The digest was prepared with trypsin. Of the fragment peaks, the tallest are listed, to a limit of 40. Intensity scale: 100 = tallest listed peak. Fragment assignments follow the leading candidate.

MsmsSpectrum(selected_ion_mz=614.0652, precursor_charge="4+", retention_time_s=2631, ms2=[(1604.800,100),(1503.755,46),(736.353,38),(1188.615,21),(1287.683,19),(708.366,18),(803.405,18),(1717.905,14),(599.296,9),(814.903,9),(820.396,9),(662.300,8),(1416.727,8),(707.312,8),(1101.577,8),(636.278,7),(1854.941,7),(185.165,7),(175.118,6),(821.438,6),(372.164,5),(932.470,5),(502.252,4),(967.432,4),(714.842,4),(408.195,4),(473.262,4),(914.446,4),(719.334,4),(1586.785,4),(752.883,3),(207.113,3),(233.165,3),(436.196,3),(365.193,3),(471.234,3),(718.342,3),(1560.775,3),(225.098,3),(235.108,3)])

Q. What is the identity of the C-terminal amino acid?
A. R, that is, arginine.

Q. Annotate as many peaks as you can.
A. 175.12 y1+, 436.20 y3+, 662.30 y5+, 1101.58 y9+, 1188.62 y10+, 1287.68 y11+, 1416.73 y12+, 1503.76 y13+, 1604.80 y14+, 1717.91 y15+, 1854.94 y16+, 235.11 b2+, 372.16 b3+, 471.23 b4+, 599.30 b5+, 736.35 b6+, 914.45 y7-NH3+, 1586.79 y14-H2O+, 718.34 b6-H2O+, 719.33 b6-NH3+, 932.47 b8-H2O+, 752.88 b14-H2O++, 207.11 a2+, 225.10 internal SH, 365.19 internal HVQ, 502.25 internal HVQH

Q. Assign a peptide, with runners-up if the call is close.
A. FSHVQHITSEVSGLLRPEC(+57.02)TR [very strong]